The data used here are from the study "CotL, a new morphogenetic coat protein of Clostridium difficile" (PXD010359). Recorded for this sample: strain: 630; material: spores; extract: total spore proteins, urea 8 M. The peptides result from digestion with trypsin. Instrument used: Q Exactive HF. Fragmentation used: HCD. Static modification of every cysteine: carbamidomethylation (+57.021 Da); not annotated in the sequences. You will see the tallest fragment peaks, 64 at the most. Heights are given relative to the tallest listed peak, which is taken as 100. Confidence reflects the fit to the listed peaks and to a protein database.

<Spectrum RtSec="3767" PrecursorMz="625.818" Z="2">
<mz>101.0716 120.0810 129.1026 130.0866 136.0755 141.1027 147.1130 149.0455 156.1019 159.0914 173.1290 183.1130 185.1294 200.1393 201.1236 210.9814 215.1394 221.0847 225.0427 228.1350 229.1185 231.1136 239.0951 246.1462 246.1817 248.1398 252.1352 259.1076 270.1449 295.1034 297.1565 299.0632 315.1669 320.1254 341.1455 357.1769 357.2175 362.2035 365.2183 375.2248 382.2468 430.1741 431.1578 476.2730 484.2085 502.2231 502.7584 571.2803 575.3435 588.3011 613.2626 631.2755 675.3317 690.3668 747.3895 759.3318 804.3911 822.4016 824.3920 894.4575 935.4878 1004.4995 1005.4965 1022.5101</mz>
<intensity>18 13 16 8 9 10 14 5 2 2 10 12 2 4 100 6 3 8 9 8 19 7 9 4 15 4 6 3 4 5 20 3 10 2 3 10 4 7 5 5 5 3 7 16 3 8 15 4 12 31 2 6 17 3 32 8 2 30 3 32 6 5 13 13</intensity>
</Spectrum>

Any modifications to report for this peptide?
No reportable modification.

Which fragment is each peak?
147.11 -> y1+ +K, 246.18 -> y2+ +V, 375.22 -> y3+ +E, 476.27 -> y4+ +T, 575.34 -> y5+ +V, 690.37 -> y6+ +D, 747.39 -> y7+ +G, 894.46 -> y8+ +F, 1022.51 -> y9+ +Q, 229.12 -> b2+ +DI, 357.18 -> b3+ +Q, 129.10 -> y1-H2O+, 130.09 -> y1-NH3+, 357.22 -> y3-H2O+, 1004.50 -> y9-H2O+, 1005.50 -> y9-NH3+, 502.76 -> y9-H2O++, 201.12 -> a2+, 320.13 -> int FGD, 101.07 -> immonium Q, 120.08 -> immonium F

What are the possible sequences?
1. DIQFGDVTEVK (confidence 0.99)

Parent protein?
Glycine reductase complex component B subunits alpha and beta (Selenoprotein PB alpha/beta) (grdE, Q185M5), residues 12 to 22.

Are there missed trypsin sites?
Count: 0.

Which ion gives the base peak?
m/z 201.1236 is labelled a2+, which refers to the first 2 residues (DI), charge 1+, minus CO.